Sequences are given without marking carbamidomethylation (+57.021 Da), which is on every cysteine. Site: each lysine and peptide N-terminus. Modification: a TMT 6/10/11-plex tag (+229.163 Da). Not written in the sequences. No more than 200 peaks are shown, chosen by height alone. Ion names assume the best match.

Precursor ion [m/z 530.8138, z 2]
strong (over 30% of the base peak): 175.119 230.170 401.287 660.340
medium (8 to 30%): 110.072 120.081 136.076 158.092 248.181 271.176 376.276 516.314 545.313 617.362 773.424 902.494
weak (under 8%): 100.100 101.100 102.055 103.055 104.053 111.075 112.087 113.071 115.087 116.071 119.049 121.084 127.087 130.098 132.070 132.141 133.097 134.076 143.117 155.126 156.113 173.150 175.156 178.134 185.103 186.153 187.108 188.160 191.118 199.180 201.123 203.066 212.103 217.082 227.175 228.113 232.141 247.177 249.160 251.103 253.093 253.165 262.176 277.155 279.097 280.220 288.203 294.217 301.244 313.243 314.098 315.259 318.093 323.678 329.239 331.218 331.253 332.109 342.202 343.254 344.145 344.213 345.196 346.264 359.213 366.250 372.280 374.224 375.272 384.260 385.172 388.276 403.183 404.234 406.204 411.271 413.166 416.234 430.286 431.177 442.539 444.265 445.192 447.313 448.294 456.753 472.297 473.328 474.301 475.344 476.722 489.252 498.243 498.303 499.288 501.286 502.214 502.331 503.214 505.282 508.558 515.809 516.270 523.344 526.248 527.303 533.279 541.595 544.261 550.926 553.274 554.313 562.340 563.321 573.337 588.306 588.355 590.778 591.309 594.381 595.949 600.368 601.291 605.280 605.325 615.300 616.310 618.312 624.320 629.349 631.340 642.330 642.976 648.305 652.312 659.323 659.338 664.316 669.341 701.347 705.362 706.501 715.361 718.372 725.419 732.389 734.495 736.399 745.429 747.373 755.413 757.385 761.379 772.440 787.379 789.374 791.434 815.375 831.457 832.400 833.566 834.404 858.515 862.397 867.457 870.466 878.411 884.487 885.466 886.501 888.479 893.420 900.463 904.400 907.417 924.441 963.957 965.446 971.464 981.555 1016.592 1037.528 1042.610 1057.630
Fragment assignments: imm R-NH3 = 112.087 | y1-NH3 = 158.092 | y1 = 175.119 | int. II-CO = 199.180 | int. SD = 203.066 | int. II = 227.175 | whole tag = 230.170 | y2-NH3 = 271.176 | y2 = 288.203 | a1 = 315.259 | int. SDD = 318.093 | int. DII = 342.202 | b1 = 343.254 | int. DDI = 344.145 | y3-NH3 = 384.260 | y3 = 401.287 | b2 = 430.286 | int. SDDI = 431.177 | y4-H2O = 498.303 | y4-NH3 = 499.288 | y4 = 516.314 | b3-H2O = 527.303 | b3 = 545.313 | y5 = 631.340 | b4-H2O = 642.330 | b4 = 660.340 | y6-NH3 = 701.347 | y6 = 718.372 | a5 = 745.429 | b5-H2O = 755.413 | b5 = 773.424 | a6 = 858.515 | b6 = 886.501
Plausible peptides:
- ISDDIIR [65%]
- VDTDILR [20%]
- none of these [15%]
More than one sequence is compatible with the scan.

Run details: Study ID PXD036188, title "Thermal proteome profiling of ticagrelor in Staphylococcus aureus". Sample: Staphylococcus aureus. Sample conditions: tmt mix: ticagrelor doses and temperatures (2D thermal proteome profiling). Digested with trypsin. Measured on Q Exactive.